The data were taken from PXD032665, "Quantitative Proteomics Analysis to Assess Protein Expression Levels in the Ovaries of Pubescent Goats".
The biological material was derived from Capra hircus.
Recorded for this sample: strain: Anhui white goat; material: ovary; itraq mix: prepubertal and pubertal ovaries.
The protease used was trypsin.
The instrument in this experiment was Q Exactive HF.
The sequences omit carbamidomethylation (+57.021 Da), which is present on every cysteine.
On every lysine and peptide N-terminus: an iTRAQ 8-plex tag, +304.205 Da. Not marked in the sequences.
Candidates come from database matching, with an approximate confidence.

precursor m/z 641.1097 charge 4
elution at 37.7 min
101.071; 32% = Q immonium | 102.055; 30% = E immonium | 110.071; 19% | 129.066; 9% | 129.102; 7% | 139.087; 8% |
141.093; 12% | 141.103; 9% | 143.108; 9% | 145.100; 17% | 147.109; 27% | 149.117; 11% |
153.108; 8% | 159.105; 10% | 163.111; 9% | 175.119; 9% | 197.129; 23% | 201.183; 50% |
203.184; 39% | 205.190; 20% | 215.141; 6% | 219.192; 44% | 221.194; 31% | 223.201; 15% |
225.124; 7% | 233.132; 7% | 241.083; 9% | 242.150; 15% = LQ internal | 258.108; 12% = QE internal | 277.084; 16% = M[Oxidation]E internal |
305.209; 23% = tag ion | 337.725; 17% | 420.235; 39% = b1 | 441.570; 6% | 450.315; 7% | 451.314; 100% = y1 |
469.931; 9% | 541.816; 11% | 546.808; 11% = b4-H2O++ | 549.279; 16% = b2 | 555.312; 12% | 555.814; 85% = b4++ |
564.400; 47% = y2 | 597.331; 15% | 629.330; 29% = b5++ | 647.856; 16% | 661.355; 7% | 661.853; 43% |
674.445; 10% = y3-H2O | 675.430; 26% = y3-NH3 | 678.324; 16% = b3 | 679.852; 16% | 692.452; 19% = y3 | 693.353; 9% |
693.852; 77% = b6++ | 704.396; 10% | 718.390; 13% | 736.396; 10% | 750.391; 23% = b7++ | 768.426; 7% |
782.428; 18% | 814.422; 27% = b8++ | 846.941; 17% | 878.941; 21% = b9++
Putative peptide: DEEKM[Oxidation]ELQEIQLK (confidence 50%) / DEEKM[Oxidation]EIQEIQLK (confidence 50%)
These differ only by I and L, which have the same mass.